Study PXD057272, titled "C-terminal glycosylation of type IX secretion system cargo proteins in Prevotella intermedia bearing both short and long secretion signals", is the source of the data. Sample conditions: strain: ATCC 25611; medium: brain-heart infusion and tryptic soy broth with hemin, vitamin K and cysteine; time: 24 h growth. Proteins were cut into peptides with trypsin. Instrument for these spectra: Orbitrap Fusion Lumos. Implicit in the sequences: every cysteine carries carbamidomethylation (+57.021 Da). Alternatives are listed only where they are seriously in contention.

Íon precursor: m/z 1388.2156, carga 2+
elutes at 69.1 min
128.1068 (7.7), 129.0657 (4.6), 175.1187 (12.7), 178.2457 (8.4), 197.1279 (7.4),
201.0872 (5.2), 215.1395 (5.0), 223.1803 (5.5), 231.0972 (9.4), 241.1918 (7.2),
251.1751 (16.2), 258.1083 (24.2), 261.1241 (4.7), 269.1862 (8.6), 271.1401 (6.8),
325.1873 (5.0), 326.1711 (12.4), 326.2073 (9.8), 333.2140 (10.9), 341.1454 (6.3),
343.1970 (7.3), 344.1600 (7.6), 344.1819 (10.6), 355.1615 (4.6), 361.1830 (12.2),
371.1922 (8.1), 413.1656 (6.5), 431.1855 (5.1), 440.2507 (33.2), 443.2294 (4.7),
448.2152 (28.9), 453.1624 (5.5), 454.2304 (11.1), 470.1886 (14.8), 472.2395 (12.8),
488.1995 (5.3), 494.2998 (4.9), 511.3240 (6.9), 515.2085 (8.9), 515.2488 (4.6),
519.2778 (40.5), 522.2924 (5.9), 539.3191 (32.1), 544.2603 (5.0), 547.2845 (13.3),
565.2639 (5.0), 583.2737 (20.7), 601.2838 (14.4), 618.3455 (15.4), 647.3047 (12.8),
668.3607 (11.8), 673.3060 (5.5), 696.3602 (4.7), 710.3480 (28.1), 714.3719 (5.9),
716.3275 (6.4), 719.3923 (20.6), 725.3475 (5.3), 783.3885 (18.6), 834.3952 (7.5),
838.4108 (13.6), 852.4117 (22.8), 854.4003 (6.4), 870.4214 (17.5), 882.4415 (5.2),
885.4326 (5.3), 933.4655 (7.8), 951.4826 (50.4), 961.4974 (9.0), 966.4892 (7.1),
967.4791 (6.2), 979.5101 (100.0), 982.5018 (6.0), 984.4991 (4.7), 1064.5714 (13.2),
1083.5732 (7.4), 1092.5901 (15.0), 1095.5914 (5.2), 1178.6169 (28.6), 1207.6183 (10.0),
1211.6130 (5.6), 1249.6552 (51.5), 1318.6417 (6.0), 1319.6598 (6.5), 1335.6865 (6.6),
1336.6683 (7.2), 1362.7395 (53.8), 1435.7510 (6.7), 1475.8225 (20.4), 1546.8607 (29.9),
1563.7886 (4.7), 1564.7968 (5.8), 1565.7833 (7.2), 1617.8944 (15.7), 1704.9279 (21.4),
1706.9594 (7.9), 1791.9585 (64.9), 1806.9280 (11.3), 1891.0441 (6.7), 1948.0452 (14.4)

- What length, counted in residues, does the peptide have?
  It contains 27 residues.

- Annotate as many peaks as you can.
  {"y(1)": 175.1187, "y(3)": 361.1830, "y(4)": 448.2152, "y(5)": 547.2845, "y(6)": 710.3480, "y(7)": 838.4108, "y(8)": 951.4826, "y(9)": 1064.5714, "y(10)": 1178.6169, "y(11)": 1249.6552, "y(12)": 1362.7395, "y(13)": 1475.8225, "y(14)": 1546.8607, "y(15)": 1617.8944, "y(16)": 1704.9279, "y(17)": 1791.9585, "y(18)": 1891.0441, "y(19)": 1948.0452, "b(2)": 129.0657, "b(3)": 258.1083, "b(4)": 371.1922, "b(5)": 472.2395, "b(6)": 601.2838, "b(7)": 714.3719, "b(9)": 885.4326, "b(10)": 984.4991, "y(3)-17": 344.1600, "y(4)-17": 431.1855, "b(5)-18": 454.2304, "b(6)-18": 583.2737, "b(7)-18": 696.3602, "b(10)-18": 966.4892, "b(10)-17": 967.4791, "a(4)": 343.1970, "int. IT-18": 197.1279, "int. AE": 201.0872, "int. IT": 215.1395, "int. TE": 231.0972, "int. NGV": 271.1401, "int. EIT-18": 326.1711, "int. EIT": 344.1819}

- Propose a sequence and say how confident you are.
  * GAEITEINGVSSAAIIANLLQYVSGER (prob. 90%)

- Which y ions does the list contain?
  y1, y3, y4, y5, y6, y7, y8, y9, y10, y11, y12, y13, y14, y15, y16, y17, y18 and y19.

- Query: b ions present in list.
  b2, b3, b4, b5, b6, b7, b9 and b10.